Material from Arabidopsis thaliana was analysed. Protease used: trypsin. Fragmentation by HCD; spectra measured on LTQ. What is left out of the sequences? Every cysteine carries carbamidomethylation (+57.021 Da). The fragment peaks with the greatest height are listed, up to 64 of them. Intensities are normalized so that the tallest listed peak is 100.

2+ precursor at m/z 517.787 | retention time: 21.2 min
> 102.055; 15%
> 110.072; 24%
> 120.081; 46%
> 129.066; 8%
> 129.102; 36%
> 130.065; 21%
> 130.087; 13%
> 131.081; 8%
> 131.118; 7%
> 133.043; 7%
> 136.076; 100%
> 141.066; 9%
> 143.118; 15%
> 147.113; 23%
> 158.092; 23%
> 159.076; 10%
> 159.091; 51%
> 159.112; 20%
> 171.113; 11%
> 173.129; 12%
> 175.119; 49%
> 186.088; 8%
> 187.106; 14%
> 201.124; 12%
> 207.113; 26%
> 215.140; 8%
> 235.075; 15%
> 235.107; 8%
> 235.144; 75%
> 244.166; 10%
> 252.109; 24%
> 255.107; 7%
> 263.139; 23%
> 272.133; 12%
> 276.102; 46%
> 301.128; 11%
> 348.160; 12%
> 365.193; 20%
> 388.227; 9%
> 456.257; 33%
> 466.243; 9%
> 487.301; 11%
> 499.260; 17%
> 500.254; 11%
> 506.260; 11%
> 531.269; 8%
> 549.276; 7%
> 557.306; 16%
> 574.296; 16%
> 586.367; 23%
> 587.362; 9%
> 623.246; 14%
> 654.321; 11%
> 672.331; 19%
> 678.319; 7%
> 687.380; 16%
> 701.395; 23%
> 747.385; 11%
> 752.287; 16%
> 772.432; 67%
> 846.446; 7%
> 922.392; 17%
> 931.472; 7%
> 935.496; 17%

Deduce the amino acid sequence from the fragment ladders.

The precursor appears at m/z 517.787 with charge 2+; its neutral mass is 1033.559 Da.

y ladder as read from the C-terminus, with water plus a proton (19.018) as the base:
y1 175.119: +156.101 = R
y(n) 487.301: +312.182 = an unread stretch
y(n) 586.367: +99.066 = V
y(n) 701.395: +115.028 = D
y(n) 772.432: +71.037 = A
y(n) 935.496: +163.064 = Y
From the last y ion up to MH+: 99.07 = V

So far the sequence reads VYADV[312.182]R, with masses in place of the unread parts.

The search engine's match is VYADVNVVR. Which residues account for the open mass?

312.182 Da is NVV, whose residues add up to 312.180.
The peptide's calculated mass is 1033.556 Da.

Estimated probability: 99%
Annotation:
- 136.076: immonium Y
- 158.092: y1-NH3
- 175.119: y1
- 235.144: a2
- 263.139: b2
- 487.301: y4
- 586.367: y5
- 701.395: y6
- 772.432: y7
- 935.496: y8